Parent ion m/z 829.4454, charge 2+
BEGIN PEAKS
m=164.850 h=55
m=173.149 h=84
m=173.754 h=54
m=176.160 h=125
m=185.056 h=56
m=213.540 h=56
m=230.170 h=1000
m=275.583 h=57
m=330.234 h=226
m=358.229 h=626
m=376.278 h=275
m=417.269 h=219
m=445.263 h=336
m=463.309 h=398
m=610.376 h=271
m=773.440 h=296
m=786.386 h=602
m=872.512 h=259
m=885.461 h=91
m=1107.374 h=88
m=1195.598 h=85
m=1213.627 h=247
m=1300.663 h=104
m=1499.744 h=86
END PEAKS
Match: [+229.1629]-QSPEDVYFSK[+229.1629]
Certainty: 99%
Calculated monoisotopic mass: 1656.8765 Da
Share of listed intensity explained: 88%
Bond coverage: 7 of 9
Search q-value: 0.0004
Protein: Ephrin type-A receptor 2 (EPHA2, P29317)
Position in protein: 569-578
Taxon: Homo sapiens
Fragment assignments:
* 230.170 = tag ion
* 358.229 = b1+
* 786.386 = b5+
* 463.309 = y2+
* 445.263 = b2+
* 773.440 = y4+
* 376.278 = y1+
* 610.376 = y3+
* 872.512 = y5+
* 1213.627 = y8+
* 330.234 = a1+
* 417.269 = a2+
* 1300.663 = y9+
* 885.461 = b6+
* 1195.598 = b8+

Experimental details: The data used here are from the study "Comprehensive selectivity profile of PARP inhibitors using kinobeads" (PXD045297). Taxonomy: Homo sapiens. Sample conditions: material: lysate mix of HEK293, K-562, HepG2 cells and placenta; method: kinobeads pull-down, TMT labelled. Digestion of the proteins employed trypsin.